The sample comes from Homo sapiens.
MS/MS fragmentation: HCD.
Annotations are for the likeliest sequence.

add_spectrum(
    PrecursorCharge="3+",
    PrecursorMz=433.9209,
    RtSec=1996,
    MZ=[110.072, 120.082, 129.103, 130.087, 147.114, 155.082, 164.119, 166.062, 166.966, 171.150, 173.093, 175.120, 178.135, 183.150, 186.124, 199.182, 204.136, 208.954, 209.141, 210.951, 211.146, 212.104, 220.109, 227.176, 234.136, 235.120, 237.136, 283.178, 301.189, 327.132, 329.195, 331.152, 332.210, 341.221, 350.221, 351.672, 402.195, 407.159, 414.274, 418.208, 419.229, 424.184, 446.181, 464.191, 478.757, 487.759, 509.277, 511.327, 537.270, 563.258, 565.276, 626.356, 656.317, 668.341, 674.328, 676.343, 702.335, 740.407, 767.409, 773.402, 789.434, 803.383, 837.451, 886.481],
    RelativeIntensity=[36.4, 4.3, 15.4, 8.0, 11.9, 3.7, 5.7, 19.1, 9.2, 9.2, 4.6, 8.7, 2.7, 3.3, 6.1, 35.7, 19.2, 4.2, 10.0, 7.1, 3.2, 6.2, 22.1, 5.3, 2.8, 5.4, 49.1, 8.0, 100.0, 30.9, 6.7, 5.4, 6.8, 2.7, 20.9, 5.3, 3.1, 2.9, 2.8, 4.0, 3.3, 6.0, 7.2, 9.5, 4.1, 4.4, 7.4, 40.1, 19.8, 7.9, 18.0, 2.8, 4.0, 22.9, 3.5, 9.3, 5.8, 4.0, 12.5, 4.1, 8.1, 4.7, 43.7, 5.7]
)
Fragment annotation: 110.072 is H immonium, 129.103 is y1-H2O, 130.087 is y1-NH3, 147.114 is y1, 155.082 is int PG, 183.150 is int PL-CO, 186.124 is y2-H2O, 199.182 is a2, 204.136 is y2, 209.141 is int VH-CO, 211.146 is int PL, 212.104 is int PN, 227.176 is b2, 235.120 is int HP, 237.136 is int VH, 283.178 is y3-H2O, 301.189 is y3, 327.132 is int PND, 329.195 is b6-NH3++, 350.221 is int IVH, 414.274 is y4, 419.229 is y8++, 424.184 is int PNDP, 464.191 is int HPND, 478.757 is y9-H2O++, 487.759 is y9++, 511.327 is y5, 537.270 is int PNDPL, 626.356 is y6, 789.434 is b7, 837.451 is y8, 886.481 is b8
Assignment: IIVHPNDPLPGK
Estimated confidence: very high, 99%
Mods: none; Theoretical neutral mass: 1298.7347 Da; Bond coverage: 9 of 11; Protein match: Zinc finger and BTB domain-containing protein 39 (ZBTB39, O15060); Precursor neutral mass: 1298.741 Da